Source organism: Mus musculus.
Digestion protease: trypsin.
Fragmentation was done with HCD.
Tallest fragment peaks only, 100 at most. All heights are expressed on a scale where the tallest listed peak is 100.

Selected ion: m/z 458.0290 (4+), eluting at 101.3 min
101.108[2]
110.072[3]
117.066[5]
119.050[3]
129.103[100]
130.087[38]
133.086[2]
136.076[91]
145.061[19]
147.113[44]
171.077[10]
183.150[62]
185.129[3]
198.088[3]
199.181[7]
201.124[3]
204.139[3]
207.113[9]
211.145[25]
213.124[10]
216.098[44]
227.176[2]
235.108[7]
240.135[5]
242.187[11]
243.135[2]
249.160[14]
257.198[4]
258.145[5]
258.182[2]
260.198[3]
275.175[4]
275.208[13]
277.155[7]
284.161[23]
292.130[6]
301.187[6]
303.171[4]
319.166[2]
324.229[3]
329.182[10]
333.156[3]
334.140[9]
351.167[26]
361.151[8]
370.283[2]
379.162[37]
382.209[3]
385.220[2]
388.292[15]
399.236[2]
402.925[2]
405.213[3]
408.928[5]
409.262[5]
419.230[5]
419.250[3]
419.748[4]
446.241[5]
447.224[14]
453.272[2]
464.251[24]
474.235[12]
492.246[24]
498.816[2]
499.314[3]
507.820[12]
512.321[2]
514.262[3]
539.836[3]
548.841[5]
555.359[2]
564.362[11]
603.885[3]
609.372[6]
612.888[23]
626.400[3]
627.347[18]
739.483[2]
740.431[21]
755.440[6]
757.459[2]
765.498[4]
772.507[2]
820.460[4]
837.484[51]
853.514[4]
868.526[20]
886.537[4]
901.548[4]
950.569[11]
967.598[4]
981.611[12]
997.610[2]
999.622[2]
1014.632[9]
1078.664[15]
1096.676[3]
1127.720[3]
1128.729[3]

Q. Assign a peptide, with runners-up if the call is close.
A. SGAYLIPLLERLDLKK, probability 0.99

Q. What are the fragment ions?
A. [(101.108, "immonium K"), (117.066, "a2"), (129.103, "y1-H2O"), (130.087, "y1-NH3"), (136.076, "immonium Y"), (145.061, "b2"), (147.113, "y1"), (198.088, "b3-H2O"), (216.098, "b3"), (257.198, "y2-H2O"), (258.182, "y2-NH3"), (275.208, "y2"), (292.130, "internal-GAY"), (301.187, "y7 3+"), (324.229, "internal-LIP"), (351.167, "a4"), (361.151, "b4-H2O"), (370.283, "y3-H2O"), (379.162, "b4"), (385.220, "internal-RLD"), (388.292, "y3"), (399.236, "internal-LER"), (405.213, "internal-GAYL"), (408.928, "y10 3+"), (409.262, "y10 3+ M+1"), (453.272, "internal-PLLE"), (464.251, "a5"), (474.235, "b5-H2O"), (492.246, "b5"), (498.816, "y8-H2O 2+"), (499.314, "y8-H2O 2+ M+1"), (507.820, "y8 2+"), (512.321, "internal-LLER"), (514.262, "internal-ERLD"), (555.359, "y9-H2O 2+"), (564.362, "y9 2+"), (603.885, "y10-H2O 2+"), (609.372, "internal-PLLER"), (612.888, "y10 2+"), (772.507, "y6"), (901.548, "y7"), (997.610, "y8-NH3"), (1014.632, "y8"), (1127.720, "y9"), (1128.729, "y9 M+1")]

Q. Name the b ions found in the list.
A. b2, b3, b4 and b5.

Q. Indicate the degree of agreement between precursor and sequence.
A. That is an error of +2.6 ppm, since the calculated m/z is 458.0278.

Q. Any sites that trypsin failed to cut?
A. Missed after R11 and K15; count 2.